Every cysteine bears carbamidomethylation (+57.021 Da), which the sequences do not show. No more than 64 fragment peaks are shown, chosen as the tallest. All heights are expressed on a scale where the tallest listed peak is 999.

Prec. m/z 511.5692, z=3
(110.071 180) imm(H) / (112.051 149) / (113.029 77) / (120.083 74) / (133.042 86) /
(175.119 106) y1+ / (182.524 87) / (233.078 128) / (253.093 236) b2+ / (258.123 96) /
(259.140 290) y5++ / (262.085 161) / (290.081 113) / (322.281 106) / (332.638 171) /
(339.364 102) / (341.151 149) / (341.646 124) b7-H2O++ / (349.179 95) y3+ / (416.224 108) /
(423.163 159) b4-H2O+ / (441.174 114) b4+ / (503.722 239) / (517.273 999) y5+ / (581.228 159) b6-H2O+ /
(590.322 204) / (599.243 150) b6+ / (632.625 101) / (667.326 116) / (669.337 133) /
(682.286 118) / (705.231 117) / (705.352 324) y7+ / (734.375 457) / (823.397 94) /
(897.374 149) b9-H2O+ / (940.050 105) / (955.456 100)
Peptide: HDTSASTQSTPASSR - 0.99
Modified residues: none | Share of listed intensity explained: 48% | Organism: Mus musculus | Precursor neutral mass: 1531.686 Da | Order not fixed by the main ion series: H1-D2, T3-S4, A5-S6, T7-Q8, S9-T10, P11-A12

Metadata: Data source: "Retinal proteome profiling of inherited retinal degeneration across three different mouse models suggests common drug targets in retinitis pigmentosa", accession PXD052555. Sampled organism(s): Mus musculus. Frozen retinas ground in liquid nitrogen, lysed in SDC buffer, reduced with TCEP, alkylated with chloroacetamide, digested with Lys-C and trypsin, desalted on C18; label-free DDA LC-MS/MS on Q Exactive, MaxQuant/MaxLFQ quantification. Experimental condition: material: retina; genotype: Pde6b rd10 homozygous; health: retinitis pigmentosa model; time: postnatal day 38; setting: dark rearing to postnatal day 28, then cyclic light rearing for 9 days; sex: female. Protein digestion was performed with trypsin. Run on Q Exactive, fragmented with HCD.